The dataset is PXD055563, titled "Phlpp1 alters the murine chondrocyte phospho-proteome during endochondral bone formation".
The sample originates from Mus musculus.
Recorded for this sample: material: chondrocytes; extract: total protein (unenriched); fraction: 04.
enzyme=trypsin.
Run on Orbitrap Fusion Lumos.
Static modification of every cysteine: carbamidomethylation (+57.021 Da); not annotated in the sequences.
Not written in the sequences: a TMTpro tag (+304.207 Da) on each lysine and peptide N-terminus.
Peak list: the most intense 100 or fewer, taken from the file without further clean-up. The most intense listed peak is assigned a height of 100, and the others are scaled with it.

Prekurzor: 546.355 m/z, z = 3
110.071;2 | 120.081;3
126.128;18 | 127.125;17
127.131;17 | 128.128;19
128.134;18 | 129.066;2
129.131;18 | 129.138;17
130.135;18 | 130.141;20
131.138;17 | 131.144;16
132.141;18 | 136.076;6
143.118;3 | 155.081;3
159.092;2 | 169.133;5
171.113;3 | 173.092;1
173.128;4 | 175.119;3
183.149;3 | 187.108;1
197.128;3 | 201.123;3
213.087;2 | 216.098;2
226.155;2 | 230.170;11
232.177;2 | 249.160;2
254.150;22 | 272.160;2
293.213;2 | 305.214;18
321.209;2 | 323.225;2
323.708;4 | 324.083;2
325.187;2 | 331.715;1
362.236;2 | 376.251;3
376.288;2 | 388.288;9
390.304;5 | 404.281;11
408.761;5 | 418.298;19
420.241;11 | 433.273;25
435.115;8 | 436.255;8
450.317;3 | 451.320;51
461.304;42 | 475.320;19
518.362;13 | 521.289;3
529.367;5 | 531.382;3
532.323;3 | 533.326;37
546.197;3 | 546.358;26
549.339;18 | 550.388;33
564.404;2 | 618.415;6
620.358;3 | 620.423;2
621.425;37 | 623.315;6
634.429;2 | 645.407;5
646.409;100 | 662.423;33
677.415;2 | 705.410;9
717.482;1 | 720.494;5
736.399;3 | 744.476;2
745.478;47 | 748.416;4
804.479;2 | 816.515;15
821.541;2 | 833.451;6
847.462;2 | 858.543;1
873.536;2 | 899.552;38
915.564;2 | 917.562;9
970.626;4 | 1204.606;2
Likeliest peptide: DLIVATVAVK [confident, 99%]
Mods: only the fixed ones
Molecular formula: C63[13C]14H135N13[15N]4O20
Theoretical neutral mass: 1636.0420 Da
Backbone bonds with an ion: 9 of 9
Taxon: Mus musculus
Identified fragments: {"126.128": "tag reporter", "127.125": "tag reporter", "127.131": "tag reporter", "128.128": "tag reporter", "128.134": "tag reporter", "129.131": "tag reporter", "129.138": "tag reporter", "130.135": "tag reporter", "130.141": "tag reporter", "131.138": "tag reporter", "131.144": "tag reporter", "132.141": "tag reporter", "143.118": "int(VA-CO)", "155.081": "int(AT-H2O)", "171.113": "int(VA)", "173.092": "int(AT)", "173.128": "int(TV-CO)", "201.123": "int(TV)", "254.150": "int(VAT-H2O)", "272.160": "int(VAT)", "305.214": "cleaved tag", "420.241": "b1", "451.320": "y1", "533.326": "b2", "546.358": "prec 3+", "550.388": "y2", "618.415": "a3", "621.425": "y3", "646.409": "b3", "717.482": "a4", "720.494": "y4", "745.478": "b4", "816.515": "b5", "821.541": "y5", "899.552": "b6-H2O", "917.562": "b6"}